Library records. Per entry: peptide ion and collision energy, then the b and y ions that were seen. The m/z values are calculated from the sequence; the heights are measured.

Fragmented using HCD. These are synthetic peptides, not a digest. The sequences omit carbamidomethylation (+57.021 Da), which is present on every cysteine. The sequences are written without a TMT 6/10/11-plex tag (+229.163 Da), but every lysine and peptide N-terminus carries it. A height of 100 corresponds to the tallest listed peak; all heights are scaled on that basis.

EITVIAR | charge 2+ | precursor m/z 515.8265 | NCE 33
<pre>
1. 175.1190	91 = y1
2. 246.1561	7 = y2
3. 359.2128	30 = b1
4. 458.3085	5 = y4
5. 472.2969	15 = b2
6. 559.3562	15 = y5
7. 573.3445	35 = b3
8. 672.4130	100 = b4
9. 785.4970	46 = b5
10. 856.5341	28 = b6
</pre>

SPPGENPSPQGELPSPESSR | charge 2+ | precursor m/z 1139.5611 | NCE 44
<pre>
1. 175.1190	54 = y1
2. 262.1510	15 = y2
3. 317.2022	100 = b1
4. 349.1830	63 = y3
5. 414.2550	10 = b2
6. 568.3292	8 = b4
7. 575.2784	44 = y5
8. 662.3104	19 = y6
9. 697.3718	14 = b5
10. 759.3632	97 = y7
11. 811.4147	36 = b6
12. 872.4472	63 = y8
13. 995.4995	10 = b8
14. 1001.4898	6 = y9
15. 1058.5112	33 = y10
16. 1186.5698	11 = y11
17. 1283.6227	62 = y12
18. 1370.6547	19 = y13
19. 1467.7074	48 = y14
20. 1581.7504	8 = y15
21. 1864.8672	7 = y18
</pre>

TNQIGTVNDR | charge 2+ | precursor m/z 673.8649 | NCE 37
<pre>
1. 175.1190	100 = y1
2. 290.1459	4 = y2
3. 331.2179	16 = b1
4. 404.1888	3 = y3
5. 445.2608	11 = b2
6. 503.2572	4 = y4
7. 573.3194	46 = b3
8. 604.3049	2 = y5
9. 661.3264	20 = y6
10. 686.4034	24 = b4
11. 743.4249	12 = b5
12. 774.4105	14 = y7
13. 844.4726	24 = b6
14. 902.4690	7 = y8
15. 943.5410	10 = b7
16. 1016.5120	23 = y9
17. 1057.5840	6 = b8
18. 1172.6108	37 = b9
</pre>

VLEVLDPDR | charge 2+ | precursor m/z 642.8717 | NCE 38
<pre>
1. 175.1190	33 = y1
2. 329.2386	14 = b1
3. 387.1987	100 = y3
4. 442.3227	7 = b2
5. 571.3653	15 = b3
6. 670.4337	10 = b4
7. 714.3781	2 = y6
8. 783.5178	5 = b5
9. 843.4207	1 = y7
10. 898.5447	35 = b6
11. 956.5048	3 = y8
12. 1110.6244	2 = b8
</pre>

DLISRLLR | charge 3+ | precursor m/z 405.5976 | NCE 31
<pre>
1. 175.1190	44 = y1
2. 279.1977	3 = y4^2
3. 288.2030	11 = y2
4. 322.7137	5 = y5^2
5. 345.1971	58 = b1
6. 379.2558	5 = y6^2
7. 401.2871	27 = y3
8. 407.7528	34 = b5^2
9. 435.7978	92 = y7^2
10. 458.2812	100 = b2
11. 464.2949	18 = b6^2
12. 520.8369	27 = b7^2
13. 571.3653	24 = b3
14. 644.4202	2 = y5
15. 658.3973	6 = b4
</pre>

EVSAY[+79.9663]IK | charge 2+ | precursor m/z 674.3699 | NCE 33
<pre>
1. 359.2128	100 = b1
2. 376.2757	65 = y1
3. 458.2812	89 = b2
4. 489.3598	19 = y2
5. 545.3132	34 = b3
6. 616.3503	29 = b4
7. 732.3895	18 = y3
8. 803.4266	24 = y4
9. 859.3800	24 = b5
10. 890.4586	65 = y5
11. 972.4641	22 = b6
12. 989.5270	39 = y6
</pre>

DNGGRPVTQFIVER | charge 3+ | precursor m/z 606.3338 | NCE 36
<pre>
1. 175.1190	100 = y1
2. 304.1616	6 = y2
3. 345.1971	26 = b1
4. 365.1957	68 = b5^2
5. 403.2299	9 = y3
6. 459.2401	7 = b2
7. 463.2563	4 = b7^2
8. 513.7802	7 = b8^2
9. 516.2615	4 = b3
10. 516.3140	9 = y4
11. 544.8086	4 = y9^2
12. 573.2830	20 = b4
13. 577.8094	42 = b9^2
14. 622.8591	1 = y10^2
15. 651.3436	71 = b10^2
16. 663.3824	23 = y5
17. 679.8806	9 = y12^2
18. 707.8857	58 = b11^2
19. 729.3841	6 = b5
20. 736.9020	57 = y13^2
21. 757.4199	35 = b12^2
22. 791.4410	19 = y6
23. 821.9412	46 = b13^2
24. 892.4887	38 = y7
25. 991.5571	9 = y8
26. 1088.6099	71 = y9
27. 1301.6799	3 = b10
28. 1414.7640	3 = b11
</pre>

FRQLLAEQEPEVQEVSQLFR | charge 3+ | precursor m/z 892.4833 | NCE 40
<pre>
1. 175.1190	55 = y1
2. 267.1735	9 = b2^2
3. 322.1874	17 = y2
4. 331.2028	11 = b3^2
5. 377.2386	6 = b1
6. 387.7448	25 = b4^2
7. 435.2714	14 = y3
8. 444.2869	35 = b5^2
9. 479.8054	36 = b6^2
10. 533.3397	18 = b2
11. 544.3267	100 = b7^2
12. 563.3300	9 = y4
13. 608.3560	89 = b8^2
14. 650.3621	57 = y5
15. 661.3983	5 = b3
16. 672.8773	62 = b9^2
17. 721.4037	19 = b10^2
18. 749.4304	58 = y6
19. 774.4824	14 = b4
20. 785.9250	38 = b11^2
21. 835.4592	4 = b12^2
22. 878.4730	56 = y7
23. 887.5665	20 = b5
24. 899.4885	8 = b13^2
25. 958.6036	21 = b6
26. 964.0098	6 = b14^2
27. 1006.5316	81 = y8
28. 1087.6461	64 = b7
29. 1105.6000	68 = y9
30. 1215.7047	21 = b8
31. 1234.6426	34 = y10
32. 1331.6954	99 = y11
33. 1344.7473	27 = b9
34. 1460.7380	8 = y12
35. 1570.8427	8 = b11
36. 1588.7965	5 = y13
</pre>

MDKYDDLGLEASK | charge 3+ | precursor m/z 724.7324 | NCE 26
<pre>
1. 376.2757	17 = y1
2. 463.3078	17 = y2
3. 534.3448	17 = y3
4. 556.2966	67 = b5^2
5. 613.8100	100 = b6^2
6. 663.3875	33 = y4
7. 670.3521	33 = y10^2
8. 698.8628	33 = b8^2
9. 755.4048	33 = b9^2
10. 819.9261	50 = b10^2
11. 833.4955	17 = b3
12. 848.9797	17 = y11^2
13. 855.4446	17 = b11^2
14. 946.5771	33 = y7
15. 1061.6040	33 = y8
</pre>

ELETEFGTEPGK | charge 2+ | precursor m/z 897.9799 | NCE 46
<pre>
1. 359.2128	100 = b1
2. 376.2757	21 = y1
3. 433.2972	11 = y2
4. 472.2969	33 = b2
5. 530.3500	42 = y3
6. 601.3395	39 = b3
7. 659.3926	3 = y4
8. 702.3871	15 = b4
9. 760.4402	1 = y5
10. 817.4617	1 = y6
11. 831.4297	14 = b5
12. 978.4982	3 = b6
13. 1035.5197	3 = b7
</pre>

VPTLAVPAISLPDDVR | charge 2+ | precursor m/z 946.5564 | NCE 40
<pre>
1. 175.1190	22 = y1
2. 274.1874	100 = y2
3. 329.2386	53 = b1
4. 389.2143	17 = y3
5. 426.2914	2 = b2
6. 527.3391	7 = b3
7. 601.2940	8 = y5
8. 640.4232	10 = b4
9. 711.4603	18 = b5
10. 714.3781	2 = y6
11. 801.4101	3 = y7
12. 810.5287	8 = b6
13. 914.4942	1 = y8
14. 985.5313	1 = y9
15. 1082.5841	15 = y10
16. 1181.6525	2 = y11
17. 1252.6896	3 = y12
18. 1365.7737	1 = y13
19. 1563.8740	9 = y15
</pre>

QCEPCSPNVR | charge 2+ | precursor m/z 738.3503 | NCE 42
<pre>
1. 175.1190	78 = y1
2. 274.1874	21 = y2
3. 358.2288	52 = b1
4. 485.2831	31 = y4
5. 518.2595	47 = b2
6. 572.3151	16 = y5
7. 647.3020	100 = b3
8. 732.3458	6 = y6
9. 744.3548	11 = b4
10. 829.3985	94 = y7
11. 904.3854	26 = b5
12. 958.4411	4 = y8
13. 991.4175	26 = b6
14. 1118.4717	25 = y9
15. 1202.5132	11 = b8
</pre>

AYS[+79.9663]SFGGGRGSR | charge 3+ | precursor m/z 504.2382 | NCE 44
<pre>
1. 175.1190	98 = y1
2. 238.1404	2 = y4^2
3. 262.1510	13 = y2
4. 266.6512	4 = y5^2
5. 295.1619	12 = y6^2
6. 301.2073	100 = b1
7. 319.1725	63 = y3
8. 323.6726	23 = y7^2
9. 397.2068	18 = y8^2
10. 440.7228	17 = y9^2
11. 464.2707	52 = b2
12. 532.2950	2 = y5
13. 589.3165	5 = y6
14. 646.3380	12 = y7
15. 793.4064	6 = y8
</pre>